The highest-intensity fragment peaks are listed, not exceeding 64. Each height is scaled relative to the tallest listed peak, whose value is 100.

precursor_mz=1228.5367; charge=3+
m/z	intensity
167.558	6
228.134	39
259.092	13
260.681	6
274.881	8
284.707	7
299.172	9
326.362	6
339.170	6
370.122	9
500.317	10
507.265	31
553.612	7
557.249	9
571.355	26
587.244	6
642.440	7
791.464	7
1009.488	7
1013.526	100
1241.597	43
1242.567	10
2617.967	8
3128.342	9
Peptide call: GAVAEEEEEEEPAAGEDEELEEEAVPTEDAPQKK
Match probability: 0.60
Annotated peaks: 1013.526 [y9]; 228.134 [b3]; 507.265 [y9^2]; 571.355 [y5]; 259.092 [int. EE]; 500.317 [y4]; 557.249 [b6]; 299.172 [b4]

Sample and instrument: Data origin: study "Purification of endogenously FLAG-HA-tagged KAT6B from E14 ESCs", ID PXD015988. Sample organism: Mus musculus. The proteins underwent trypsin digestion. Acquisition: HCD on Orbitrap Fusion Lumos.